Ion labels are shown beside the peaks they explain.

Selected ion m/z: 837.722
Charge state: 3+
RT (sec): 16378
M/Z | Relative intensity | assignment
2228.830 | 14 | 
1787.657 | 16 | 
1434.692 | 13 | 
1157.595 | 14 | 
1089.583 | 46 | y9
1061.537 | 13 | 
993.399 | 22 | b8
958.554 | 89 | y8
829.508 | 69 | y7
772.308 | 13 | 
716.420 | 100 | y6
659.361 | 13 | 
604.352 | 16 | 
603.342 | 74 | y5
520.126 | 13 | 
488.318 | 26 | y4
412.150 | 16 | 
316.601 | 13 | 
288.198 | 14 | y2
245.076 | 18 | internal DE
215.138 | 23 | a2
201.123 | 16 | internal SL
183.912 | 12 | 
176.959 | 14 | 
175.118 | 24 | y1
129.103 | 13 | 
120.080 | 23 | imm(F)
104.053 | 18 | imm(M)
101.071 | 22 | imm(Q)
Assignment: ELDEC(cam)FAQANDQMEILDSLIR at M+1 (confidence 85%)
Formula: C105H168N28O39S2
Theoretical neutral mass: 2509.1465 Da
Explained intensity: 75%
Protein match: Desmoplakin (DSP, P15924)
Precursor neutral mass: 2510.144 Da (M+1 peak)
Order not shown by the fragments: E1-Q8, A9-Q12, S18-L19

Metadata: Biological source: Homo sapiens. Sample conditions: fraction: 06. The enzyme used for digestion was trypsin. Fragmentation was carried out by HCD.